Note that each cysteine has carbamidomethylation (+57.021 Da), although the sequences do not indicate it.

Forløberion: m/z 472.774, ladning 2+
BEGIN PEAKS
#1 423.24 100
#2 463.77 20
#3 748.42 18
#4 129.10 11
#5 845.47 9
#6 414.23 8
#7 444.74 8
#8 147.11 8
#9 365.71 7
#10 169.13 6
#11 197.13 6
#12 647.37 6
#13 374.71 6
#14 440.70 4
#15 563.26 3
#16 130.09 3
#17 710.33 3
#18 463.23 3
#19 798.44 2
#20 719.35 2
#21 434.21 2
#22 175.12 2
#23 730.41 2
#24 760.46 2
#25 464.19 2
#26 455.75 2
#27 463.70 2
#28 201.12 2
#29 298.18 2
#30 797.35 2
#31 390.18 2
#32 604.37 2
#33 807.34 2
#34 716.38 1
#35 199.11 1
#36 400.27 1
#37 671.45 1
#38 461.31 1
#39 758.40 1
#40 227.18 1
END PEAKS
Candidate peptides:
* VPTGEKSVK [confident]
PTMs: none | Chemical formula: C41H73N11O14 | Matched intensity: 81%
Interpreted peaks: 423.24 is y8++, 463.77 is precursor-H2O++, 748.42 is y7, 129.10 is y1-H2O, 845.47 is y8, 414.23 is y8-H2O++, 147.11 is y1, 365.71 is y7-H2O++, 169.13 is a2, 197.13 is b2, 647.37 is y6, 374.71 is y7++, 130.09 is y1-NH3, 798.44 is b8, 730.41 is y7-H2O, 298.18 is b3, 199.11 is int. PT, 461.31 is y4

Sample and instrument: Ions fragmented via HCD. The peptides are synthetic standards.